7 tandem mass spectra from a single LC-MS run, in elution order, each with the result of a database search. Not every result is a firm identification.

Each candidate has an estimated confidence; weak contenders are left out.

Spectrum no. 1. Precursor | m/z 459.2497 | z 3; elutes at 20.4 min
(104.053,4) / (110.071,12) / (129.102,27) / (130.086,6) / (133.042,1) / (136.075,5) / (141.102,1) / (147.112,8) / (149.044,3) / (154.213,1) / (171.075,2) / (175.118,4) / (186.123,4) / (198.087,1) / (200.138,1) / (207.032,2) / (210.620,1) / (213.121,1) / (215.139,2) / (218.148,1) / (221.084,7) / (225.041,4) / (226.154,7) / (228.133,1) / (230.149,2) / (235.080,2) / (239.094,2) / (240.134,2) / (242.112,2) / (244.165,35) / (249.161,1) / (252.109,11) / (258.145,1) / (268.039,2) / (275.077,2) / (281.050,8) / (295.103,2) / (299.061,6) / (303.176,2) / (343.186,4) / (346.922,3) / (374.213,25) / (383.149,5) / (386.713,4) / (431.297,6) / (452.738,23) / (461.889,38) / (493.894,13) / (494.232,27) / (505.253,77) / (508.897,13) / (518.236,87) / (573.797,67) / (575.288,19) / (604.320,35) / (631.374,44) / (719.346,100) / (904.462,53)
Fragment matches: {"M immonium": 104.05, "y1+": 175.12, "b2-NH3+": 213.12, "b2+": 230.15, "y2+": 303.18, "y3+": 374.21, "b6++": 386.71, "y7++": 452.74, "y4+": 505.25, "y9++": 573.80, "y5+": 604.32, "y6+": 719.35, "y7+": 904.46}
Sequences that fit:
* TKLEK(+57.02)DVMAQR (prob. 0.75)

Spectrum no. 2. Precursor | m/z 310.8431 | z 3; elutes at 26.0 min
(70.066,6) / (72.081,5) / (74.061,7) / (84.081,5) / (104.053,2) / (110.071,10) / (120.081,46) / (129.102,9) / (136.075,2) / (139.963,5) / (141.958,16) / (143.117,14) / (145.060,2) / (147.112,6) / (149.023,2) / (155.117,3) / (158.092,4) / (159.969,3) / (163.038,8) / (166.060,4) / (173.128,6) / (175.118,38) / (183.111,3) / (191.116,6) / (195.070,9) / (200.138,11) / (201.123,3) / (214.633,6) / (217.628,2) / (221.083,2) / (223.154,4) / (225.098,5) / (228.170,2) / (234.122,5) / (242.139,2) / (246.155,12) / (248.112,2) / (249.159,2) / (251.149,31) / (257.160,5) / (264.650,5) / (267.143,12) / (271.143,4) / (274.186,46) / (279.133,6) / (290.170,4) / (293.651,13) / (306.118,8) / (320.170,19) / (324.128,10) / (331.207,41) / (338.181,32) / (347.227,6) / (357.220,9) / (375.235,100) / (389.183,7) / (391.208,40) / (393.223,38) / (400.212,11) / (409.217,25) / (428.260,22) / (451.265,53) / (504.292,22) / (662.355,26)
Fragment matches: {"V immonium": 72.08, "T immonium": 74.06, "H immonium": 110.07, "F immonium": 120.08, "y1-NH3+": 158.09, "int(TV-CO)": 173.13, "y1+": 175.12, "int(TV-H2O)": 183.11, "int(TV)": 201.12, "a2+": 223.15, "int(HS)": 225.10, "b2+": 251.15, "y2-NH3+": 257.16, "y2+": 274.19, "b3-H2O+": 320.17, "b3+": 338.18, "y3-H2O+": 357.22, "y3+": 375.24, "b4-H2O+": 391.21, "y7-H2O++": 400.21, "b4+": 409.22, "y4-H2O+": 504.29, "y6-H2O+": 662.36}
Sequences that fit:
* LHSAFTVR (prob. 0.99)
PTMs: none; Share of listed intensity explained: 57%

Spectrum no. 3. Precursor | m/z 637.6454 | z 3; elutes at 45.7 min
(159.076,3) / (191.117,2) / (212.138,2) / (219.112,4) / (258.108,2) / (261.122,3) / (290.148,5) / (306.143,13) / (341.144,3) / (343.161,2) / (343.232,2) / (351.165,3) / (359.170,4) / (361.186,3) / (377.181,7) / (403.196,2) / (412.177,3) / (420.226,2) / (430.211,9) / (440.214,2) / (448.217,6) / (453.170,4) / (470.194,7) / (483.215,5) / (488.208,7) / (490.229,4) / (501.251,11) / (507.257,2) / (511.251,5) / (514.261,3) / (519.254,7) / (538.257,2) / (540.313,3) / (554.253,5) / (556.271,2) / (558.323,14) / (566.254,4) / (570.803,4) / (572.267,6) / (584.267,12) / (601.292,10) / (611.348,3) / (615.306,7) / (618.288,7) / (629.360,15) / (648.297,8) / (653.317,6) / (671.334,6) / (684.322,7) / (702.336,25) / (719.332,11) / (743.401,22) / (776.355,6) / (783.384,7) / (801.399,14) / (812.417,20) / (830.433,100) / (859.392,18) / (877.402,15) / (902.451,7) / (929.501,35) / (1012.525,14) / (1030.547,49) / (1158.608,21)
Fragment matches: -
Sequences that fit: none found

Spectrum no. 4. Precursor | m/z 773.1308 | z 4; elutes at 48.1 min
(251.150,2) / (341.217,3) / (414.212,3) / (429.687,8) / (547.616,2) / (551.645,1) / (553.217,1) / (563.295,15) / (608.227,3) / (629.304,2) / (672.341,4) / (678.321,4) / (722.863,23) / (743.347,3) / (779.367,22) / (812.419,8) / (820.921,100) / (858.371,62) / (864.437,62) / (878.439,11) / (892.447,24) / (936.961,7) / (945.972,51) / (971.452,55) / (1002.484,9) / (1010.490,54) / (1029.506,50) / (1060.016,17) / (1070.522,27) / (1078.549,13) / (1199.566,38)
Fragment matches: {"b2+": 251.15, "b3+": 414.21, "b7++": 429.69, "y14+++": 547.62, "y5+": 563.30, "b5+": 629.30, "y11++": 672.34, "y6+": 678.32, "y12++": 722.86, "b6+": 743.35, "y7+": 779.37, "y14-NH3++": 812.42, "y14++": 820.92, "b7+": 858.37, "y15++": 864.44, "y8+": 892.45, "y16-H2O++": 936.96, "y16++": 945.97, "b8+": 971.45, "y17++": 1010.49, "y9+": 1029.51, "y18++": 1060.02, "b9+": 1070.52, "b10+": 1199.57}
Sequences that fit:
* IHYSQNDLVEYSPVTEK(+57.02)HLTDGMTVR (prob. 0.60)
* IHYSQNDLVEYSPVTE(+57.02)KHLTDGMTVR (prob. 0.10)
* IHYSQNDLVEYSPVTEKH(+57.02)LTDGMTVR (prob. 0.05)
The site of the modification is ambiguous.

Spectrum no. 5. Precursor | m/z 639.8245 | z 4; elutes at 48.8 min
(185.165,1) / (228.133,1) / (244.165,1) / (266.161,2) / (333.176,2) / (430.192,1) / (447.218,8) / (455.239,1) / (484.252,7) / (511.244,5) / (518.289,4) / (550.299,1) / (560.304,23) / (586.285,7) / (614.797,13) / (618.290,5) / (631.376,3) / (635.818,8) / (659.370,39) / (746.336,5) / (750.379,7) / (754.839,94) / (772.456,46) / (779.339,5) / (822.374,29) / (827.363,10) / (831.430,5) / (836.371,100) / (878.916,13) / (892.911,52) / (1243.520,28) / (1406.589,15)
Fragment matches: {"int(LN)": 228.13, "b2+": 266.16, "y3+": 333.18, "y4-NH3+": 430.19, "y4+": 447.22, "b8++": 511.24, "y5+": 560.30, "b10++": 618.29, "y6+": 659.37, "b13++": 754.84, "y7+": 772.46, "b14-H2O++": 827.36, "b14++": 836.37, "b15++": 892.91}
Sequences that fit:
* HKAEYTPH(+57.02)VDTGDYIIVLNADK (prob. 0.25)
* HKAE(+57.02)YTPHVDTGDYIIVLNADK (prob. 0.05)
The site of the modification is ambiguous.

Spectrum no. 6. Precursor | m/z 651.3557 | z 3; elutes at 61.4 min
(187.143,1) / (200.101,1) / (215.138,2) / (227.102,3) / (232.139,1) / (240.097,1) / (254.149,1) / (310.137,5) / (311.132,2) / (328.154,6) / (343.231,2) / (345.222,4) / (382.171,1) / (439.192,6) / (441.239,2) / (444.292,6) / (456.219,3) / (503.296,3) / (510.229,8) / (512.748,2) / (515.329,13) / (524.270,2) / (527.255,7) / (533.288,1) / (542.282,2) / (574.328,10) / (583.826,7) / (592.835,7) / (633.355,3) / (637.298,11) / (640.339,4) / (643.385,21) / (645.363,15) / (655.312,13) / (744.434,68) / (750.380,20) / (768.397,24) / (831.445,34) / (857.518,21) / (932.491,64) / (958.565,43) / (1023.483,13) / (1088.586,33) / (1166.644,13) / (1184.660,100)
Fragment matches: {"y5++": 343.23, "p-NH3+++": 645.36}
Sequences that fit:
* LDEVSTHLAYHRVVRR at M+1 (prob. 0.30)

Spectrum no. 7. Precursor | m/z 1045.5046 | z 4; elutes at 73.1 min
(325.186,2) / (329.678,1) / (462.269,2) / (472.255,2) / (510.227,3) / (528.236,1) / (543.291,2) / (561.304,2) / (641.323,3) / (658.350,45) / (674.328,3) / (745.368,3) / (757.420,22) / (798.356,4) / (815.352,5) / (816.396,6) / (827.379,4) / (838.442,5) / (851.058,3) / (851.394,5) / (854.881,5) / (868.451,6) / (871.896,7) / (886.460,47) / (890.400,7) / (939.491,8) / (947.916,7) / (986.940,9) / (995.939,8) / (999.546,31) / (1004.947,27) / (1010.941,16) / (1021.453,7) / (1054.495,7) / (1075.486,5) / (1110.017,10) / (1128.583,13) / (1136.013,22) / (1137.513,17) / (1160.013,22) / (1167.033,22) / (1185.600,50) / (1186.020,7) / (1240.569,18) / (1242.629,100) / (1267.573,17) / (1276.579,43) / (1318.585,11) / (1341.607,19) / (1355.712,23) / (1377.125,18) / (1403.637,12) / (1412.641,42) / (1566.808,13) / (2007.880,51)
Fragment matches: {"int(PIN)": 325.19, "y6++": 329.68, "int(PINF)": 472.26, "y5-H2O+": 543.29, "y5+": 561.30, "y6-NH3+": 641.32, "y6+": 658.35, "int(PINFAM)": 674.33, "y7+": 757.42, "b20+++": 827.38, "b21+++": 851.06, "b21+++ iso1": 851.39, "y8-H2O+": 868.45, "y8+": 886.46, "b16-H2O++": 995.94, "y9+": 999.55, "b16++": 1004.95, "b18++": 1110.02, "y10+": 1128.58, "b19++": 1167.03, "y11+": 1185.60, "b20++": 1240.57, "y12+": 1242.63, "b21-NH3++": 1267.57, "b22++": 1341.61, "y13+": 1355.71, "b23++": 1377.13, "b24-H2O++": 1403.64, "b24++": 1412.64}
Sequences that fit:
* QHPIFEREGNNLYC(+57.02)EVPINFAMAALGGEIEVPTLDGR with a sodium ion in place of a proton (+21.982 Da); the site is not settled (prob. 0.40)

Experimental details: Proteins were proteolysed with trypsin. These spectra were measured on Q Exactive.